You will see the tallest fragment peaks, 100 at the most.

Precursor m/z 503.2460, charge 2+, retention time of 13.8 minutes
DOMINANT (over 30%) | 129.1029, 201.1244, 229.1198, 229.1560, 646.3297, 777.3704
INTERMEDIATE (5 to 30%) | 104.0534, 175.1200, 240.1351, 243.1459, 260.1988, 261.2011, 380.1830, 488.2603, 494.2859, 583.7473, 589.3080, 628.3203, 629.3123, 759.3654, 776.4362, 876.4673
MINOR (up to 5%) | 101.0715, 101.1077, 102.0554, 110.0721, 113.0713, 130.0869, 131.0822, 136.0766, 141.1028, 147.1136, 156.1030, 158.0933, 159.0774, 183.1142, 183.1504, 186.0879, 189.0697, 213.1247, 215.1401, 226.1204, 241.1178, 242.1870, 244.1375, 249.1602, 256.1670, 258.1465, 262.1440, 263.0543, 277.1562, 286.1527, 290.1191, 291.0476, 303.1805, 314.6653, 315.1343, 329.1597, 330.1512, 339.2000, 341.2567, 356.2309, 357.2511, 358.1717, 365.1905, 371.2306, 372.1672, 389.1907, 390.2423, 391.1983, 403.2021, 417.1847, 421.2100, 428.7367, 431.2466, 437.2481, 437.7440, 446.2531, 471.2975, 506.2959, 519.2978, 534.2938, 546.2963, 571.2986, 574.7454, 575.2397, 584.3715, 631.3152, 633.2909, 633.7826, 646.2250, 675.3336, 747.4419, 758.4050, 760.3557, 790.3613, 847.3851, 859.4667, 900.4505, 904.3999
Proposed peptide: DIMGTGQGAR (confident, 99%)
PTMs: none; Molecular formula: C39H68N14O15S; Bonds covered: 6 of 9; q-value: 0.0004; Residues whose order the peaks leave open: D1-I2, G6-Q7, G8-A9
Peaks accounted for: 175.1200 [y1], 303.1805 [y3], 488.2603 [y5], 589.3080 [y6], 646.3297 [y7], 777.3704 [y8], 389.1907 [y8^2], 229.1198 [b2], 417.1847 [b4], 158.0933 [y1-NH3], 286.1527 [y3-NH3], 571.2986 [y6-H2O], 628.3203 [y7-H2O], 314.6653 [y7-H2O^2], 759.3654 [y8-H2O], 380.1830 [y8-H2O^2], 201.1244 [a2], 131.0822 [int(GT-CO)], 159.0774 [int(GT)], 186.0879 [int(GQ)], 189.0697 [int(MG)], 290.1191 [int(MGT)], 403.2021 [int(IMGT)], 101.0715 [immonium Q], 104.0534 [immonium M]

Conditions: Species sampled: Desulfofundulus sp. TPOSR. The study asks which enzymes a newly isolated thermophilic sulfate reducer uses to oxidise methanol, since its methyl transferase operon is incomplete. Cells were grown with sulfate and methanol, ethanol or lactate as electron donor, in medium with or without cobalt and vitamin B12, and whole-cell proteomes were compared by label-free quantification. Conditions of this sample: strain: TPOSR (DSM 110707); genome: GCF_011393055.1; material: cells; treatment: methanol (20 mM) as electron donor; time: mid-exponential phase. The digesting enzyme was trypsin. Instrument: Orbitrap Exploris 480; fragmentation: HCD.